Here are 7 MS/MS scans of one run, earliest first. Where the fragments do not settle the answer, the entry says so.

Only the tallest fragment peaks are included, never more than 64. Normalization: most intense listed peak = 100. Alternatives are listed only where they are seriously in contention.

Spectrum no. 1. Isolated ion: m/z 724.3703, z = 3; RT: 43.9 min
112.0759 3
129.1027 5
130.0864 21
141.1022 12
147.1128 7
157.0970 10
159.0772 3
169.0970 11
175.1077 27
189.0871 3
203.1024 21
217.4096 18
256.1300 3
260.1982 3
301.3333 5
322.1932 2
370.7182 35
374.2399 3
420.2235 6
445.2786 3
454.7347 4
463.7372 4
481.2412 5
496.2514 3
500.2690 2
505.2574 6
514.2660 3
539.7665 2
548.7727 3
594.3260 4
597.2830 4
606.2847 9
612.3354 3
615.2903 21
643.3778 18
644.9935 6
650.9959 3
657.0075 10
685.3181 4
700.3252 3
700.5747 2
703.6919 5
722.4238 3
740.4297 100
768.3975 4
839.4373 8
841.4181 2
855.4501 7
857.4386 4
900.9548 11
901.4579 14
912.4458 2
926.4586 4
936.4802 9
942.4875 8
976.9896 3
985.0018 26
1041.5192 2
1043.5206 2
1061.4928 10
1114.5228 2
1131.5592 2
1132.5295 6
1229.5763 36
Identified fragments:
m/z 129.10: y1-H2O
m/z 130.09: y1-NH3
m/z 141.10: int(PA-CO)
m/z 147.11: y1
m/z 159.08: int(AS)
m/z 169.10: int(PA)
m/z 175.11: a2
m/z 189.09: int(ST)
m/z 203.10: b2
m/z 256.13: int(PAS)
m/z 260.20: y2
m/z 322.19: y6^2
m/z 370.72: y7^2
m/z 374.24: y3
m/z 445.28: y4
m/z 481.24: int(PPTAN)
m/z 594.33: int(PPTANI)
m/z 643.38: y6
m/z 657.01: y20^3
m/z 722.42: y7-H2O
m/z 740.43: y7
m/z 855.45: y8
m/z 857.44: y17^2
m/z 900.95: y18^2
m/z 901.46: y18^2+i
m/z 936.48: y19^2
m/z 942.49: y9
m/z 985.00: y20^2
m/z 1041.52: b11
m/z 1043.52: y10
Top candidate: TTPASGERGIASTSDPPTANIK (confident, 99%)
Theoretical neutral mass: 2170.0866 Da
From protein: Nucleoprotein TPR (Tpr, F6ZDS4)
Organism: Mus musculus
Residues whose order the peaks leave open: G6-A11, P17-T18

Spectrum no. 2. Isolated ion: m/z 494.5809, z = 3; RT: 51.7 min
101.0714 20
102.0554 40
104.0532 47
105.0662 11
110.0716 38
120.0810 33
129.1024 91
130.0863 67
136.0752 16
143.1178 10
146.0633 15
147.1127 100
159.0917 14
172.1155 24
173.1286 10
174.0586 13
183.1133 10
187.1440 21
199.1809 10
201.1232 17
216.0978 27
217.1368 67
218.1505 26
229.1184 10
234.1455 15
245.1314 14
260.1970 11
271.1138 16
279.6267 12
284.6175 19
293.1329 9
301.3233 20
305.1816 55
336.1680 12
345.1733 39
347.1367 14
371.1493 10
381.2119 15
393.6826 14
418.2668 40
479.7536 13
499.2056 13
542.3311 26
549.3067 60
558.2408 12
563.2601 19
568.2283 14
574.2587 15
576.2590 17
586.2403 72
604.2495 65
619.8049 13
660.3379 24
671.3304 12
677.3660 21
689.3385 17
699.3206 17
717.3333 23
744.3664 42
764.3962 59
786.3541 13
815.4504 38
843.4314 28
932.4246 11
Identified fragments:
m/z 101.07: Imm-Q
m/z 102.06: a1
m/z 104.05: Imm-M
m/z 129.10: y1-H2O
m/z 130.09: y1-NH3
m/z 147.11: y1
m/z 201.12: y2-NH3
m/z 216.10: int(QS)
m/z 217.14: int(ML-CO)
m/z 218.15: y2
m/z 245.13: int(ML)
m/z 305.18: y3
m/z 347.14: int(SQM)
m/z 371.15: b3-H2O
m/z 393.68: b7-H2O^2
m/z 418.27: y4
m/z 499.21: b4-H2O
m/z 549.31: y5
m/z 576.26: a5
m/z 586.24: b5-H2O
m/z 604.25: b5
m/z 660.34: y6-NH3
m/z 677.37: y6
m/z 689.34: a6
m/z 699.32: b6-H2O
m/z 717.33: b6
m/z 764.40: y7
m/z 786.35: b7-H2O
m/z 932.42: b8
Top candidate: ECRQSLSQMLSAK picked at isotope +1 (confident, 99%)
Theoretical neutral mass: 1479.7174 Da
From protein: Coatomer subunit beta (Copb1, Q9JIF7)
Organism: Mus musculus
Residues whose order the peaks leave open: E1-S5

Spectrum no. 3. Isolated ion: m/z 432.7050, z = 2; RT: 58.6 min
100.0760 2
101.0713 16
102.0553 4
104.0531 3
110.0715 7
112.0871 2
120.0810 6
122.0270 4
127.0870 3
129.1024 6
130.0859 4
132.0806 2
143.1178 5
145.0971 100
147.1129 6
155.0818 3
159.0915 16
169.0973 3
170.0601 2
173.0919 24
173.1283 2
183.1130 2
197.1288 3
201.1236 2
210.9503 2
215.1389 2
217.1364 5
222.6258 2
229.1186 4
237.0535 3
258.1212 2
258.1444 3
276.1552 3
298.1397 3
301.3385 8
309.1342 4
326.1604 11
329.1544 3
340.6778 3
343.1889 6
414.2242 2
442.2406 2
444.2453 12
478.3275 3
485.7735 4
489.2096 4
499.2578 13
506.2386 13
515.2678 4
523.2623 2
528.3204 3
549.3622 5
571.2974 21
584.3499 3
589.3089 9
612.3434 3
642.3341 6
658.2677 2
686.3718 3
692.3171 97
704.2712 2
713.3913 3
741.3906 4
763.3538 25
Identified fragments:
m/z 112.09: Imm-R-NH3
m/z 122.03: y1
m/z 145.10: a2
m/z 155.08: b2-H2O
m/z 159.09: Imm-W
m/z 173.09: b2
m/z 201.12: int(LD-CO)
m/z 229.12: int(LD)
m/z 237.05: y2
m/z 258.12: int(AW)
m/z 343.19: int(WR)
m/z 414.22: int(AWR)
m/z 489.21: y4-NH3
m/z 506.24: y4
m/z 515.27: b4
m/z 571.30: int(WRLD)
m/z 692.32: y5
m/z 763.35: y6
Top candidate: TAWRLDC (confident, 99%)
Theoretical neutral mass: 863.3960 Da
From protein: 2',3'-cyclic-nucleotide 3'-phosphodiesterase (Cnp, P16330)
Organism: Mus musculus
Residues whose order the peaks leave open: none

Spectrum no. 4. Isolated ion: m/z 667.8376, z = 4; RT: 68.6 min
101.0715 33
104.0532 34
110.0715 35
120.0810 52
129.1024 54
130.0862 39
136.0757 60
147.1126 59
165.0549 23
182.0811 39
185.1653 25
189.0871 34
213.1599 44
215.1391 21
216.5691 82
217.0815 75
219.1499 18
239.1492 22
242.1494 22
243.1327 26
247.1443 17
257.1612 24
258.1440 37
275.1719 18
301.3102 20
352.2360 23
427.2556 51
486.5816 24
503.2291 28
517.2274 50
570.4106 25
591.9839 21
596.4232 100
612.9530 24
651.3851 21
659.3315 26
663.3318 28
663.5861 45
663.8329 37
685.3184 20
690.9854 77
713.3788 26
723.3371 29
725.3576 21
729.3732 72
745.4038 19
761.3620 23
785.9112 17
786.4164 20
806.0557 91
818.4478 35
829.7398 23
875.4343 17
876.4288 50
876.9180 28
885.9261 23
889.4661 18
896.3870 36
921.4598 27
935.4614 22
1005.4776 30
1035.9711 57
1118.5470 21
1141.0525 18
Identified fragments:
m/z 101.07: Imm-Q
m/z 110.07: Imm-H
m/z 120.08: Imm-F
m/z 129.10: y1-H2O
m/z 130.09: y1-NH3
m/z 136.08: Imm-Y
m/z 147.11: y1
m/z 257.16: y2-H2O
m/z 258.14: y2-NH3
m/z 275.17: y2
m/z 517.23: b8^2
m/z 612.95: b15^3
m/z 663.33: p-H2O^4
m/z 663.59: p-NH3^4
m/z 663.83: p-NH3^4+i
m/z 690.99: b17^3
m/z 723.34: b18^3
m/z 818.45: y14^2
m/z 896.39: b7
m/z 1035.97: b17^2
m/z 1141.05: b19^2
Top candidate: RYEFQGN[Deamidated]HFQVTRGDYAPILQK (tentative, 40%) / RYEFQGN[Deamidated]HFQVTRGDYAPIIQK (tentative, 40%)
Leucine and isoleucine cannot be told apart here.

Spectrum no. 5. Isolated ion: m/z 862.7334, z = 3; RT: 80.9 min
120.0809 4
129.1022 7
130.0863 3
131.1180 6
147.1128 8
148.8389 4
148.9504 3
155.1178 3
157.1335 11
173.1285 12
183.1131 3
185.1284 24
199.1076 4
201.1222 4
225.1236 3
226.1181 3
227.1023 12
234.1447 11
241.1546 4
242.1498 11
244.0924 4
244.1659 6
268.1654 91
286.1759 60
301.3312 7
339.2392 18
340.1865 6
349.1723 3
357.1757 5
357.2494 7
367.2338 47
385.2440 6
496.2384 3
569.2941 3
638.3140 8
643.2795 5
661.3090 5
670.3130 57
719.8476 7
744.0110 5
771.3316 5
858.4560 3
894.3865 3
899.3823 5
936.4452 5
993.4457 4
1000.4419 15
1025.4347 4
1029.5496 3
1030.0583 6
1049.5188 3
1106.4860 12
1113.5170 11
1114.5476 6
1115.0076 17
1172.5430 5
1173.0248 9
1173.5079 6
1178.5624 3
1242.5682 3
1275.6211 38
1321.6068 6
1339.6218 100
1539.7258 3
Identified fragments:
m/z 120.08: Imm-F
m/z 129.10: y1-H2O
m/z 130.09: y1-NH3
m/z 147.11: y1
m/z 225.12: b2-NH3
m/z 242.15: b2
m/z 244.17: y2
m/z 357.18: b3
m/z 670.31: b6-H2O
m/z 894.39: y8
m/z 1025.43: y9
m/z 1106.49: y19-NH3^2
m/z 1115.01: y19^2
Top candidate: LQDPFSVYRCHTIMNCTQTCPK picked at isotope +1 (leaning, 70%)

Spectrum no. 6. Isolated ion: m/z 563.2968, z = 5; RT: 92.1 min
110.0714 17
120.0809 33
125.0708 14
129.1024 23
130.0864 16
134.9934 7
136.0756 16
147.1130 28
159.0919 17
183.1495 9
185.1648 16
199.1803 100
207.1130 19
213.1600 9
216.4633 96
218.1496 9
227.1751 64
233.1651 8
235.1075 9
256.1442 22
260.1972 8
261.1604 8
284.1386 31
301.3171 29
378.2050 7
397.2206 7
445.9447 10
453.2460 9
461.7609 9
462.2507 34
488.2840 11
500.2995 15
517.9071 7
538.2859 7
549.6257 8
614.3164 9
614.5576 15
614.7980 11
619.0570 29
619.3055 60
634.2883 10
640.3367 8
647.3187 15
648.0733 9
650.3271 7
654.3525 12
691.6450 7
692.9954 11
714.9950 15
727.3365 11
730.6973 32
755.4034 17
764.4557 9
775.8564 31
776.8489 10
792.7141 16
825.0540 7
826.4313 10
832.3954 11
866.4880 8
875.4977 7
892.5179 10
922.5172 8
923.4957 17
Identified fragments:
m/z 110.07: Imm-H
m/z 129.10: y1-H2O
m/z 130.09: y1-NH3
m/z 147.11: y1
m/z 159.09: Imm-W
m/z 199.18: a2
m/z 218.15: y2
m/z 227.18: b2
m/z 378.21: y7^2
m/z 397.22: int(LPW)
m/z 453.25: y9-H2O^2
m/z 462.25: y9^2
m/z 634.29: y12-NH3^2
m/z 654.35: y6
m/z 693.00: y19^3
m/z 730.70: y20^3
m/z 755.40: y7
m/z 792.71: y21^3
m/z 825.05: y22^3
m/z 826.43: y8
m/z 923.50: y9
Top candidate: LLLPWLEARIHEGCEEPATHN[Deamidated]ALAK (fairly confident, 85%)
Theoretical neutral mass: 2811.4378 Da
Residues whose order the peaks leave open: E7-E16, H20-L23

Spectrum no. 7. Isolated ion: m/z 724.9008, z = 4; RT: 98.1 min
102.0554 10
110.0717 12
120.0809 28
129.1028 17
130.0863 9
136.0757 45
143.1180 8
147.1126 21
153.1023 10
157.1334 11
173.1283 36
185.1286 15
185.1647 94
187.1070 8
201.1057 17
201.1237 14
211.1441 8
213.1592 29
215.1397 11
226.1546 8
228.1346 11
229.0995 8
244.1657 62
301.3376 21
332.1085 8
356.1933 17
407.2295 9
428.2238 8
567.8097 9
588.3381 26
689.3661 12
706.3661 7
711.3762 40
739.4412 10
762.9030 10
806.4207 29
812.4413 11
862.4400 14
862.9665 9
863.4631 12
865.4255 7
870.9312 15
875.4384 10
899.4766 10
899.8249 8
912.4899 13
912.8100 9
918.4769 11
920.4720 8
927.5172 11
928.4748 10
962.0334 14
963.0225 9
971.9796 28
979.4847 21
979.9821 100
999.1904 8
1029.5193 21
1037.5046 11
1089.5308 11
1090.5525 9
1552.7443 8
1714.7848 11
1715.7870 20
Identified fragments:
m/z 110.07: Imm-H
m/z 129.10: y1-H2O
m/z 130.09: y1-NH3
m/z 136.08: Imm-Y
m/z 147.11: y1
m/z 173.13: a2
m/z 201.12: b2
m/z 356.19: y7^2
m/z 428.22: y4
m/z 711.38: y7
m/z 806.42: b14^2
m/z 862.97: b15^2
m/z 863.46: b15^2+i
m/z 912.49: b16^2
m/z 927.52: b8
m/z 962.03: b17^2
Top candidate: SLTLRLQDYPSLSHIVVYVPSVHGSK picked at isotope +1 (fairly confident, 90%)
Theoretical neutral mass: 2894.5654 Da
From protein: GPI inositol-deacylase (Pgap1, Q3UUQ7)
Organism: Mus musculus
Residues whose order the peaks leave open: S1-L2, T3-D8, Y9-H14, Y18-V19, P20-V22, H23-S25

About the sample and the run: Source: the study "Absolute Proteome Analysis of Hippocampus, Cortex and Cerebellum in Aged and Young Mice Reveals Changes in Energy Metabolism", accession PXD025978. Sample species: Mus musculus. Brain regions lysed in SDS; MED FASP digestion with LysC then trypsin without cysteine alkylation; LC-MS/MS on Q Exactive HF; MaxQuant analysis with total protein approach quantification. Experimental condition: strain: C57BL/10J; extract: SDS lysate, MED FASP LysC and trypsin digest. Enzyme used for proteolysis: trypsin. Data were collected with HCD fragmentation on Q Exactive HF.